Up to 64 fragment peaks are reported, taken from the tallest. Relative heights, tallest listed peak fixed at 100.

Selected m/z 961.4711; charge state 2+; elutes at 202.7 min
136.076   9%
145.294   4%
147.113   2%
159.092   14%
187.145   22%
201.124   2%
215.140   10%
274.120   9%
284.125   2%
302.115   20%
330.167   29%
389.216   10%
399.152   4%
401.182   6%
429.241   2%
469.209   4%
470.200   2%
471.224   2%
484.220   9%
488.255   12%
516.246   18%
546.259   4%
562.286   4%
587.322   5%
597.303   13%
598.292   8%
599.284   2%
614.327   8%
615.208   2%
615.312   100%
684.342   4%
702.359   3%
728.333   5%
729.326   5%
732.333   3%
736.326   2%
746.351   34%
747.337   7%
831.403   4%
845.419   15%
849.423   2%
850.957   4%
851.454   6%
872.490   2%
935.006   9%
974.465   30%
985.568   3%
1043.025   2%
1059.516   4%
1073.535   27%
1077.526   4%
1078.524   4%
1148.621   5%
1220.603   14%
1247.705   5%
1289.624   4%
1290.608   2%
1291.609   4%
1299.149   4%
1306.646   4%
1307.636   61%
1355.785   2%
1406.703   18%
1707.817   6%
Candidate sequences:
  TIDWVSFVEVMPQ[+0.9840]NQK 90%
PTMs: deamidation on Q13 | Elemental formula: C87H132N20O27S | Mass error: -0.8 ppm | Share of listed intensity explained: 80% | Protein match: ATP synthase peripheral stalk subunit d, mitochondrial (Atp5pd, Q9DCX2) | Protein positions: 10-25 | Species: Mus musculus | Residues the ladder does not order: T1-I2, P12-Q13, N14-Q15
Fragment ions: 147.11 (y1); 159.09 (Imm-W); 187.15 (a2); 215.14 (b2); 274.12 (internal DW-CO); 302.12 (internal DW); 330.17 (b3); 389.22 (y3); 401.18 (internal DWV); 469.21 (internal PQ[+0.9840]NQ); 488.26 (a4); 516.25 (b4); 587.32 (a5); 597.30 (b5-H2O); 598.29 (y5-NH3); 615.31 (b5); 684.34 (b6-H2O); 729.33 (y6-NH3); 746.35 (y6); 831.40 (b7-H2O); 845.42 (y7); 849.42 (b7); 974.47 (y8); 1059.52 (b9-H2O); 1073.54 (y9); 1077.53 (b9); 1078.52 (b9+i); 1220.60 (y10); 1289.62 (b11-H2O); 1290.61 (y11-NH3); 1307.64 (b11); 1406.70 (y12); 1707.82 (y14)

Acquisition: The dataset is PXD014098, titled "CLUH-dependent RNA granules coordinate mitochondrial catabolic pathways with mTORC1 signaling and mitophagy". Source species: Mus musculus. Conditions of this sample: material: primary hepatocytes; genotype: liver-specific Cluh knockout. Proteolysis was carried out with trypsin. Mass spectrometer: Q Exactive. Fragmentation method: HCD.